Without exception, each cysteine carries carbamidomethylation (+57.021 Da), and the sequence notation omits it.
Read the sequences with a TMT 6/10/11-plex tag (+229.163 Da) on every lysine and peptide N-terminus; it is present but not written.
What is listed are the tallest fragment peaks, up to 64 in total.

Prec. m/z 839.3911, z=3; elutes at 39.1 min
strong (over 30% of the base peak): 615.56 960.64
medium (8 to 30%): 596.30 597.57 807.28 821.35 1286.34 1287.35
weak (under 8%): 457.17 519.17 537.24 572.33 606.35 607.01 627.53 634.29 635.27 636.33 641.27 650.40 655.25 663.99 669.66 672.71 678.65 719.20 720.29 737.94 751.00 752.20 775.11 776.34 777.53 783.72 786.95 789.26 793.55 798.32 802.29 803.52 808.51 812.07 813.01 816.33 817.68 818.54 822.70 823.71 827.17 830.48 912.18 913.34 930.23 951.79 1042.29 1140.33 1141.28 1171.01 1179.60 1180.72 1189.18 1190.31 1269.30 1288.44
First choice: GGGGNFGPGP(+15.99)GSNFRGGSDGYGSGR [35%]
Measured neutral mass: 2515.151 Da
Labelled peaks:
572.33  b5
596.30  y6
719.20  b6
720.29  b6 isotope
776.34  b7
777.53  b7 isotope
798.32  y8
960.64  b19++

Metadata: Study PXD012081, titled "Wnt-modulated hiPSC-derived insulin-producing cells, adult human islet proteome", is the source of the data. The sample analysed here came from Homo sapiens. Proteolysis was carried out with trypsin. Fragment spectra were generated by CID and measured on Orbitrap Fusion. Low-resolution MS/MS; allow 0.5 m/z on fragment masses.